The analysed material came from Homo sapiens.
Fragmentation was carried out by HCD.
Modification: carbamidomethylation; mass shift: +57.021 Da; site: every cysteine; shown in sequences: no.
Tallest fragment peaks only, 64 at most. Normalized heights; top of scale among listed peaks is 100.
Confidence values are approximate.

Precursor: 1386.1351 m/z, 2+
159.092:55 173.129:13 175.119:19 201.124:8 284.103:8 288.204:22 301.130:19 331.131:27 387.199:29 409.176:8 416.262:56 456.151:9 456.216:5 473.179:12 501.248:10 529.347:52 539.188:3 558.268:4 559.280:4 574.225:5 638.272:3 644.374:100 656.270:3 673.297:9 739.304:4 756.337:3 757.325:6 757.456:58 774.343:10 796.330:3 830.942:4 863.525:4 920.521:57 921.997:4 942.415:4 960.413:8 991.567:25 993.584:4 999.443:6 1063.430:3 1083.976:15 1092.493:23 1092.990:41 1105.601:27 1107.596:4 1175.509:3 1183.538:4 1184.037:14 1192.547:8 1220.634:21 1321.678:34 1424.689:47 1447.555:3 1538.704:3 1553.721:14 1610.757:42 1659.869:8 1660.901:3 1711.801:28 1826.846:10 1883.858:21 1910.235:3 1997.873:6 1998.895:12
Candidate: (+42.01)-CKSLWNGDTGECTDNAYIDIQLR (weak); alternatively CK(+42.01)SLWNGDTGECTDNAYIDIQLR (very weak)
Localization is not certain.
Organism: Homo sapiens | Neutral mass: 2770.256 Da
Peak assignments for the first candidate: y_5 = 644.374; y_6 = 757.456; y_7 = 920.521; y_3 = 416.262; Imm-W = 159.092; y_4 = 529.347; y_13 = 1610.757; y_11 = 1321.678; y_9 = 1105.601; y_8 = 991.567; y_2 = 288.204; y_10 = 1220.634; y_16 = 1883.858; y_1 = 175.119; int(WN) = 301.130; int(SL-CO) = 173.129; int(WNGD) = 473.179; int(SLWN) = 501.248; int(SL) = 201.124